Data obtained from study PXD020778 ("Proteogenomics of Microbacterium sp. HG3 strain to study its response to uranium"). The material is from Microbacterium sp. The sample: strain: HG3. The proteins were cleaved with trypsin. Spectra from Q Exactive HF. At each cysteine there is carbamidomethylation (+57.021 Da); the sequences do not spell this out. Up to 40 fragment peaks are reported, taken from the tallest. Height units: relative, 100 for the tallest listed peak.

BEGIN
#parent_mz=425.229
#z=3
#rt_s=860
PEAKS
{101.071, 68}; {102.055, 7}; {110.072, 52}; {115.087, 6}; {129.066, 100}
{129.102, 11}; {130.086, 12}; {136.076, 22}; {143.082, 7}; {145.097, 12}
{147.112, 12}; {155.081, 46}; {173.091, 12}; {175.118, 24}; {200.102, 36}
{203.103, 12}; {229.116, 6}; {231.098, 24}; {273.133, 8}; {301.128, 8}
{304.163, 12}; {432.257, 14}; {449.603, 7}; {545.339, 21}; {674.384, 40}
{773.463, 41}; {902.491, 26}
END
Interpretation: AGAATEVELKER
Probability: 0.99
Mods: none
Elemental formula: C53H92N16O20
Monoisotopic mass: 1272.6674 Da
Precursor neutral mass: 1272.665 Da
Stretches of unproven order: A1-G2, A4-T5
Ions assigned: 101.071 -> a(2), 102.055 -> imm E, 115.087 -> internal AA-CO, 129.066 -> b(2), 143.082 -> internal AA, 145.097 -> internal AT-CO, 155.081 -> internal AT-H2O, 173.091 -> internal AT, 175.118 -> y(1), 200.102 -> b(3), 203.103 -> internal TE-CO, 229.116 -> internal EV, 231.098 -> internal TE, 304.163 -> y(2), 432.257 -> y(3), 545.339 -> y(4), 674.384 -> y(5), 773.463 -> y(6), 902.491 -> y(7)